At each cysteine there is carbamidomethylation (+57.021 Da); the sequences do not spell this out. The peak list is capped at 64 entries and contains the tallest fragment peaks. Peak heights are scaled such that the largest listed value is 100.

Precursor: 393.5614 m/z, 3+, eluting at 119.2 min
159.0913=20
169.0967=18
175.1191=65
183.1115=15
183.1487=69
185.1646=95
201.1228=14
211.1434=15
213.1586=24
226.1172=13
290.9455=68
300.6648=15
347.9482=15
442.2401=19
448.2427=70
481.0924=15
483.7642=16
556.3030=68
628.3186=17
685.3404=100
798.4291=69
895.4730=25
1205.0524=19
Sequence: IVAPLEHMLR
How sure: 99%
Modifications: none; Molecular formula: C53H91N15O13S; Precursor mass error: -1.5 ppm; Matched intensity: 73%; Bond coverage: 6 of 9
Labelled peaks: 169.0967 -> internal AP, 175.1191 -> y1, 183.1487 -> internal PL-CO, 185.1646 -> a2, 211.1434 -> internal PL, 213.1586 -> b2, 448.2427 -> y7(2+), 483.7642 -> y8(2+), 556.3030 -> y4, 685.3404 -> y5, 798.4291 -> y6, 895.4730 -> y7

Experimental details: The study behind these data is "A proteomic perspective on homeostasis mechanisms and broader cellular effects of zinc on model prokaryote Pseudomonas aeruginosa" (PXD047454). The sample under study is from Pseudomonas aeruginosa PAO1. The sample: material: cells; medium: M9 minimal medium; time: 16 h (mid-log phase). The digest was prepared with trypsin. The instrument was Q Exactive.